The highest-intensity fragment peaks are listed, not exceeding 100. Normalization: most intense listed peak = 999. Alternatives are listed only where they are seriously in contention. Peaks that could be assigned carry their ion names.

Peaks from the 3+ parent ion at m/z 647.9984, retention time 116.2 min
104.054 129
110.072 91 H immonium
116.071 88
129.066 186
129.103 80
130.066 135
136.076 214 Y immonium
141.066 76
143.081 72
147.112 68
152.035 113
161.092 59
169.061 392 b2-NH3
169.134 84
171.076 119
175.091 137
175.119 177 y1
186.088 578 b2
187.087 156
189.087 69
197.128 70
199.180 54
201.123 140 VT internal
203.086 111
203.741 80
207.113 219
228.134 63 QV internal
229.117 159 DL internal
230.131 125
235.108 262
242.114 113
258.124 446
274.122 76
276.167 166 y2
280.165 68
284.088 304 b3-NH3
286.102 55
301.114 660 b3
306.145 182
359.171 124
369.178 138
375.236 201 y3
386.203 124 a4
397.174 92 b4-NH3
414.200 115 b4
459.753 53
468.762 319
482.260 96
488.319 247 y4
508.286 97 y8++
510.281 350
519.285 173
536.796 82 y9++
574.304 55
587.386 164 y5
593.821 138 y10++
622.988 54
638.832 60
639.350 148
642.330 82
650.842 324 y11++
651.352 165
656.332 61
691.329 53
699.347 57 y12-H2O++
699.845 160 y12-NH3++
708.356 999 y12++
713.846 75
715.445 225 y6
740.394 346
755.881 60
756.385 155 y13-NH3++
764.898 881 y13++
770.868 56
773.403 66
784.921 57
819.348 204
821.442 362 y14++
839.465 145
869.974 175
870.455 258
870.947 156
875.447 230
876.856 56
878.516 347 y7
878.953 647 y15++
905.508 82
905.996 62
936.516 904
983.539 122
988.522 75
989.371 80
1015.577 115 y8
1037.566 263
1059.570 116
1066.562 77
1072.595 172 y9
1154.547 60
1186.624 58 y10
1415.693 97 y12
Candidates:
1. GQDLIDNNGHYQVIVTR 99%
PTMs: none
Formula: C83H132N26O28
Explained intensity: 49%
Bond coverage: 15 of 16
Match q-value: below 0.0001
Probable co-eluting peptide: AWTPVTYTVTR, 2+, precursor 647.84. Ions: b2 258.12, b3 359.17, y5 639.35, y6 740.39, y7 839.47, y8 936.52, y9 1037.57

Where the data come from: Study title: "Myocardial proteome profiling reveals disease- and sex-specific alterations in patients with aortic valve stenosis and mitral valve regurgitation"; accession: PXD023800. In terms of species, the sample is from Homo sapiens. Experimental condition: run type: pooled QC; method: Q Exactive HF-X, label-free data-dependent acquisition, unfractionated. Proteins were subjected to digestion with trypsin. Fragmentation used: HCD.